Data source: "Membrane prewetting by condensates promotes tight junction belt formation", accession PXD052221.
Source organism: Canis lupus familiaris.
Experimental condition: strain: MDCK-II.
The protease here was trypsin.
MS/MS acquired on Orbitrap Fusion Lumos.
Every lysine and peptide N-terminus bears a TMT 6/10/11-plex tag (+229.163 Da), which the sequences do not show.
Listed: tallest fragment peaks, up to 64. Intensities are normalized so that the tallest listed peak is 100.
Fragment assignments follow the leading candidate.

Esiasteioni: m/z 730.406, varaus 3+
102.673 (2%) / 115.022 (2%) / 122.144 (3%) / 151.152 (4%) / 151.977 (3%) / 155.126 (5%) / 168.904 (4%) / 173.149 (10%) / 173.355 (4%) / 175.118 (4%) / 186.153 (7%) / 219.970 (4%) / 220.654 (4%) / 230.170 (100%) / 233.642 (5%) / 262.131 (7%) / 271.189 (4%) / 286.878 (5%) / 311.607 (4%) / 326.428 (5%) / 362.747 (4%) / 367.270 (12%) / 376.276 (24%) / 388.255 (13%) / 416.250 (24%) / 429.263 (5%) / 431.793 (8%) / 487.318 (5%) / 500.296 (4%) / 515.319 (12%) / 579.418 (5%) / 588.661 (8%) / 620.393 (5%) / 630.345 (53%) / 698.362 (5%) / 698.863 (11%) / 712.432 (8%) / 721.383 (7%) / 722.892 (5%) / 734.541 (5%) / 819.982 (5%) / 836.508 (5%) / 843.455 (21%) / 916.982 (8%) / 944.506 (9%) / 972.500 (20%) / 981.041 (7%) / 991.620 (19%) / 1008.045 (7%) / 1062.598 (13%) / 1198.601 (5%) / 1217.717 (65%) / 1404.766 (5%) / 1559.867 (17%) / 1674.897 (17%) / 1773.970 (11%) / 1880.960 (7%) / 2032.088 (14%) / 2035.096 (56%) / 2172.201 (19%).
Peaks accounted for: 230.170 (intact tag), 367.270 (y2++), 376.276 (y1), 388.255 (a1), 416.250 (b1), 431.793 (y3++), 487.318 (a2), 515.319 (b2), 630.345 (b3), 843.455 (b5), 944.506 (a6), 972.500 (b6), 991.620 (y4), 1198.601 (b8), 1217.717 (y6), 1559.867 (y9), 1674.897 (y10), 1773.970 (y11)
Candidate sequences:
- WVDVNEPEEEKK | 0.99
PTMs: only the fixed ones; Formula: C90[13C]12H160N19[15N]3O30; Calculated monoisotopic mass: 2188.1984 Da; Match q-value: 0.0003; Stretches of unproven order: V4-N5, P7-E8